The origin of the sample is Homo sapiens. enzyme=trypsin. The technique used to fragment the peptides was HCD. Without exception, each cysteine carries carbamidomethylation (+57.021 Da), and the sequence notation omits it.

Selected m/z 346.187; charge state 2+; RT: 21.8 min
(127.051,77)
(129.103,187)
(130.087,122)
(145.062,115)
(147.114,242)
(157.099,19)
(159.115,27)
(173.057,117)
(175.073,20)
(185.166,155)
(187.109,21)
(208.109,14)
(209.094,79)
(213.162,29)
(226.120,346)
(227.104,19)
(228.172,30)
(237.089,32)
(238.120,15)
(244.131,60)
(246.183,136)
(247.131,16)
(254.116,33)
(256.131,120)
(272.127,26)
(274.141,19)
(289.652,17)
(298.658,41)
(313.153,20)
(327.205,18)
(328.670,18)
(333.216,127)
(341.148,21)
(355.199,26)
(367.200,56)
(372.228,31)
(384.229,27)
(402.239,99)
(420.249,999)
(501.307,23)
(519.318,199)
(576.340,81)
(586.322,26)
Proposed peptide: DGVSSVK
Posterior probability: 99%
Other possibilities: none in contention
Elemental formula: C28H50N8O12
Explained intensity: 73%
Measured neutral mass: 690.359 Da
Order taken from the database: none
Identified fragments:
| m/z | ion |
|---|---|
| 129.103 | y1-H2O |
| 130.087 | y1-NH3 |
| 145.062 | a2 |
| 147.114 | y1 |
| 157.099 | internal GV |
| 159.115 | internal VS-CO |
| 173.057 | b2 |
| 175.073 | internal SS |
| 187.109 | internal VS |
| 228.172 | y2-H2O |
| 244.131 | a3 |
| 246.183 | y2 |
| 254.116 | b3-H2O |
| 256.131 | internal VSS-H2O |
| 272.127 | b3 |
| 274.141 | internal VSS |
| 333.216 | y3 |
| 341.148 | b4-H2O |
| 402.239 | y4-H2O |
| 420.249 | y4 |
| 501.307 | y5-H2O |
| 519.318 | y5 |
| 576.340 | y6 |